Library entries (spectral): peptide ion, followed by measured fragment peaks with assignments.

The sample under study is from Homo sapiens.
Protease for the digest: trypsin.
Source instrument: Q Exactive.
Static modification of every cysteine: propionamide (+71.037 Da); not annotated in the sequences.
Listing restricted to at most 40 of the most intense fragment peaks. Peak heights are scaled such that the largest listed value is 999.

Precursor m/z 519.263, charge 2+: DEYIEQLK
> 60.045 183
> 70.065 921
> 72.081 293
> 84.081 275 imm. K-17
> 86.097 928 imm. L/I
> 101.071 141 imm. Q
> 102.055 112 imm. E
> 104.016 103
> 105.066 114
> 110.071 145
> 120.081 243
> 127.086 177
> 129.102 428 y1-18
> 130.086 249 y1-17
> 136.075 364 imm. Y
> 147.112 451 y1
> 155.081 317
> 157.097 415
> 173.128 294
> 175.118 245
> 181.060 116
> 185.091 281
> 199.180 115
> 201.123 151
> 217.081 292 a2
> 224.102 177
> 226.118 208
> 234.090 156
> 242.113 848
> 245.076 171 b2
> 260.196 156 y2
> 270.108 195
> 285.155 346
> 295.139 127
> 299.061 120
> 313.149 274
> 517.297 105 y4
> 630.379 117 y5
> 725.452 999
> 950.562 182
Confidence: confident